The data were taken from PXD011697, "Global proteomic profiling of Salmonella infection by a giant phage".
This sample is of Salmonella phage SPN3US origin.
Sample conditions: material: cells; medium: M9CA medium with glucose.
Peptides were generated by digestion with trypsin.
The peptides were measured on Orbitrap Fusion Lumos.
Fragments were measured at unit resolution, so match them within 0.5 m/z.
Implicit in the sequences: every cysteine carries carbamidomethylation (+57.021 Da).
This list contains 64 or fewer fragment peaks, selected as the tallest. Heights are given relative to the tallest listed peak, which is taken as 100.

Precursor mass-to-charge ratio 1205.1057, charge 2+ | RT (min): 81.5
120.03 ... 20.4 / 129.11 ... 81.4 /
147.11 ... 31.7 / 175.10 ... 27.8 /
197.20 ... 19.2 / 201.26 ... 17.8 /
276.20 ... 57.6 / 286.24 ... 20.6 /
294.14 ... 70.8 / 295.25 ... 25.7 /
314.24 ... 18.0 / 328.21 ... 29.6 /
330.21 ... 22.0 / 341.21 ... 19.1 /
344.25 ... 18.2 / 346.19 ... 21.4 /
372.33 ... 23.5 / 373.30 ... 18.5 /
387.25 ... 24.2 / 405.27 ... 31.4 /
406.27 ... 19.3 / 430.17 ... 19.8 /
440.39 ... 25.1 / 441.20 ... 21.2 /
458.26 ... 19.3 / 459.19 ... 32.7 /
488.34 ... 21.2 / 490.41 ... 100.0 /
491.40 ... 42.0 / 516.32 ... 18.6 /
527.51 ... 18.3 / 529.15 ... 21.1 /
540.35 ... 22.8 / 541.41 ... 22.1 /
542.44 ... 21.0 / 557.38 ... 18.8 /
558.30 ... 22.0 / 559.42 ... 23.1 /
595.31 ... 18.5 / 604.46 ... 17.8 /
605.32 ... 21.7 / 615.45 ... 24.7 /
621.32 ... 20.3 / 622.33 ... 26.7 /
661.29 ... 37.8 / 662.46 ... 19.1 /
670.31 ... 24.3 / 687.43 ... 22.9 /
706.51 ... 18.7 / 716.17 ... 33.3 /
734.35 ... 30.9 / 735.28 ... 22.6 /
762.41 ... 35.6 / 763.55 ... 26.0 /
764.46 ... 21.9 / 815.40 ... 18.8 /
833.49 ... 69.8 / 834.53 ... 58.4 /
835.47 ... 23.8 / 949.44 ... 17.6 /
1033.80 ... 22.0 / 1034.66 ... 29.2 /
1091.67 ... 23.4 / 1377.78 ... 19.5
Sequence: FKETDLVTVGNDAWATGNPVFK
Chance of being right: 0.99
Mods: none; Molecular formula: C110H165N27O34; Theoretical neutral mass: 2408.2012 Da; Error: -1.8 ppm; Backbone bonds with an ion: 10 of 21; Residues the ladder does not order: F1-K2, T4-D5, V7-A15, P19-V20
Peak annotations:
  147.11 y1
  294.14 y2
  490.41 y4
  604.46 y5
  661.29 y6
  762.41 y7
  276.20 b2
  405.27 b3
  621.32 b5
  734.35 b6
  129.11 y1-H2O
  387.25 b3-H2O
  488.34 b4-H2O
  815.40 b7-H2O
  833.49 y8 or b7
  491.40 y4 isotope
  662.46 y6 isotope